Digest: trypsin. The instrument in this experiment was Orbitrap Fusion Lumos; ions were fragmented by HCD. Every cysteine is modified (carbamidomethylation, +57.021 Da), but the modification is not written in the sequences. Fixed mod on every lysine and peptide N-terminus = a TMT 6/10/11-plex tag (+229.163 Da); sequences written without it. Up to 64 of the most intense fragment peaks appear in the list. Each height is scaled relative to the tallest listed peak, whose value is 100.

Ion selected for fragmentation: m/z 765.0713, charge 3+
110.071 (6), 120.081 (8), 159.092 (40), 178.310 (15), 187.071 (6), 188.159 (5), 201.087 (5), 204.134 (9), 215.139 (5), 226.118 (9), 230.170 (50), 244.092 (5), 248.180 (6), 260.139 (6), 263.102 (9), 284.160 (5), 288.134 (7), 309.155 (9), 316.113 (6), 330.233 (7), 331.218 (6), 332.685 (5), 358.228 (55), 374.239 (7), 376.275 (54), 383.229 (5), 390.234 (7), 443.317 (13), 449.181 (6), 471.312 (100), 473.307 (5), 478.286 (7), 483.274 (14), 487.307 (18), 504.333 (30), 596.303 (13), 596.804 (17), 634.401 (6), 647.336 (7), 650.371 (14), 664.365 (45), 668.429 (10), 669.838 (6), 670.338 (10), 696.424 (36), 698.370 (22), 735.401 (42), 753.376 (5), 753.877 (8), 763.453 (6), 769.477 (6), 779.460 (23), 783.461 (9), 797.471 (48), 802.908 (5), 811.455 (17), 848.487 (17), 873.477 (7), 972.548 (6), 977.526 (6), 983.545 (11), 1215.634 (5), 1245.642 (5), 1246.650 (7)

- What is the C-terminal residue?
  K, lysine.

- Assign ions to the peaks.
  471.312 = b2, 358.228 = b1, 376.275 = y1, 230.170 = intact tag, 797.471 = b5, 664.365 = y3, 735.401 = y4, 159.092 = imm(W), 696.424 = b4, 504.333 = y2, 779.460 = b5-H2O, 487.307 = y2-NH3, 848.487 = y5, 443.317 = a2, 983.545 = b6, 668.429 = a4, 263.102 = internal FD, 226.118 = internal PQ, 120.081 = imm(F), 288.134 = internal TW, 330.233 = a1, 1246.650 = b8 iso1, 647.336 = y3-NH3, 769.477 = a5, 449.181 = internal WFD, 187.071 = internal DA, 260.139 = internal TW-CO, 316.113 = internal DAE, 977.526 = y6, 201.087 = internal AE, 332.685 = y3++, 1245.642 = b8

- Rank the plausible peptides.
  1. QIPQTWFDAELACQK: 0.99

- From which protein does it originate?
  Regenerating islet-derived protein 3-beta (Reg3b, P35230), residues 56 to 70.

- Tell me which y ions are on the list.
  y1, y2, y3, y4, y5 and y6.

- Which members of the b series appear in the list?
  b1, b2, b4, b5, b6 and b8.